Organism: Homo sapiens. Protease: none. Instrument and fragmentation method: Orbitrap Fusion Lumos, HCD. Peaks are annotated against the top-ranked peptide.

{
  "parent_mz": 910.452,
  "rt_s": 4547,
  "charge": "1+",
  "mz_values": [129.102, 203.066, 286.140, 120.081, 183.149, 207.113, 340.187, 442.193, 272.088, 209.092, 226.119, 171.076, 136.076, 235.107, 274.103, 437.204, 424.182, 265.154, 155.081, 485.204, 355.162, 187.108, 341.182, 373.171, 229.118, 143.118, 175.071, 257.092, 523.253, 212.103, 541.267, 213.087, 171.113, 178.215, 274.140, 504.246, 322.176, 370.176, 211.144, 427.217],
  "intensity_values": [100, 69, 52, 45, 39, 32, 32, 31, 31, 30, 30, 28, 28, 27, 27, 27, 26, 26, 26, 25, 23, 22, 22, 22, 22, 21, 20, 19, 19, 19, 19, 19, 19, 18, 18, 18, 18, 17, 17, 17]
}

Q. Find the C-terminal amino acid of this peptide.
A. Valine [V].

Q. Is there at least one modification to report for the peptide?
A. None to report.

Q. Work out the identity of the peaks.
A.
265.154 → y2
171.113 → b2
286.140 → b3
373.171 → b4
355.162 → b4-H2O
442.193 → b5-H2O
541.267 → b6-H2O
143.118 → a2
274.140 → internal-SSV
120.081 → immonium F

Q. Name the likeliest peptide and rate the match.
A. GLDSSVSFV, probability 0.99

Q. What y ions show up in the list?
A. y2.

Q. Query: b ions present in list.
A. b2, b3 and b4.

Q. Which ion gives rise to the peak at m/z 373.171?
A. The signal at m/z 373.171 corresponds to b4, namely the first 4 residues (GLDS), charge 1+.

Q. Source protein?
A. Telomere length regulation protein TEL2 homolog (TELO2, Q9Y4R8), residues 206 to 214.